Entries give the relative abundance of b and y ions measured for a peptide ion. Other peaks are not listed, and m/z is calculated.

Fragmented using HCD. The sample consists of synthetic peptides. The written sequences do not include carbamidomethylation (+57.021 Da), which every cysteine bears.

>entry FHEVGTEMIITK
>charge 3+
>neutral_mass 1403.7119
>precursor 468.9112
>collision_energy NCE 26
147.113 / 22% y1
237.668 / 13% y4^2+
248.160 / 78% y2
285.135 / 33% b2
285.637 / 2% b5^2+
303.188 / 14% y5^2+
336.161 / 6% b6^2+
361.245 / 97% y3
414.177 / 31% b3
418.233 / 5% y7^2+
466.203 / 3% b8^2+
474.329 / 93% y4
513.246 / 20% b4
570.267 / 37% b5
605.369 / 100% y5
671.315 / 26% b6
734.412 / 42% y6
800.357 / 44% b7
835.459 / 3% y7
931.398 / 25% b8
1044.482 / 5% b9

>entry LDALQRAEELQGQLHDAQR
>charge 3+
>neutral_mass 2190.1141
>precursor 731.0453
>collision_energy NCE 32
175.119 / 43% y1
229.118 / 50% b2
300.155 / 29% b3
313.654 / 64% y5^2+
374.215 / 57% y3
462.736 / 29% y8^2+
489.242 / 64% y4
513.764 / 14% b9^2+
526.765 / 7% y9^2+
583.307 / 29% y10^2+
626.300 / 100% y5
634.336 / 7% b11^2+
662.846 / 14% b12^2+
739.385 / 57% y6
867.443 / 7% y7
897.479 / 7% b8
909.461 / 14% b16^2+
924.465 / 100% y8
982.009 / 29% y17^2+
1026.521 / 71% b9
1039.522 / 29% y18^2+
1052.523 / 14% y9
1139.605 / 43% b10
1267.664 / 14% b11

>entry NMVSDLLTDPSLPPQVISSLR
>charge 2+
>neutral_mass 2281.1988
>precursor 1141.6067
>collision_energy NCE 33
175.119 / 5% y1
246.091 / 14% b2
288.203 / 1% y2
345.159 / 18% b3
432.191 / 1% b4
462.267 / 8% y4
547.218 / 9% b5
575.351 / 6% y5
660.302 / 13% b6
674.420 / 1% y6
773.386 / 7% b7
874.434 / 3% b8
899.531 / 6% y8
989.461 / 2% b9
996.584 / 100% y9
1109.668 / 5% y10
1196.700 / 4% y11
1293.753 / 98% y12
1408.779 / 12% y13
1509.827 / 14% y14
1622.911 / 5% y15

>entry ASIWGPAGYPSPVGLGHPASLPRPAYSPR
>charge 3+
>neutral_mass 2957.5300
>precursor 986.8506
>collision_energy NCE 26
272.160 / 2% b3
458.240 / 3% b4
515.261 / 4% b5
656.362 / 7% y12^2+
740.373 / 1% b8
753.402 / 2% y14^2+
838.455 / 4% y16^2+
903.436 / 4% b9
936.516 / 10% y18^2+
980.032 / 3% y19^2+
1028.558 / 100% y20^2+
1110.090 / 11% y21^2+
1138.600 / 21% y22^2+
1174.119 / 4% y23^2+
1222.645 / 34% y24^2+
1251.156 / 36% y25^2+
1344.196 / 5% y26^2+

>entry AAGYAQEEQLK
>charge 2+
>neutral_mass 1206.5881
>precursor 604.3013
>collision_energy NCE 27
143.081 / 20% b2
147.113 / 10% y1
200.103 / 21% b3
260.197 / 7% y2
363.166 / 17% b4
388.255 / 5% y3
423.222 / 7% y7^2+
434.203 / 7% b5
504.753 / 10% y8^2+
517.298 / 12% y4
533.264 / 14% y9^2+
562.262 / 5% b6
568.783 / 7% y10^2+
646.341 / 25% y5
774.399 / 46% y6
845.436 / 100% y7
948.406 / 3% b9
1008.500 / 11% y8
1061.490 / 5% b10
1065.521 / 42% y9

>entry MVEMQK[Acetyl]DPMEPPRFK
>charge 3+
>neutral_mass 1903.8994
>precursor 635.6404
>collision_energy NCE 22
147.113 / 2% y1
231.116 / 21% b2
322.698 / 5% y5^2+
360.159 / 8% b3
501.265 / 13% y8^2+
558.779 / 3% y9^2+
643.832 / 9% y10^2+
644.388 / 13% y5
707.861 / 13% y11^2+
773.381 / 27% y12^2+
789.363 / 1% b6
837.903 / 100% y13^2+
887.437 / 20% y14^2+
904.390 / 5% b7
1001.524 / 6% y8
1261.526 / 2% b10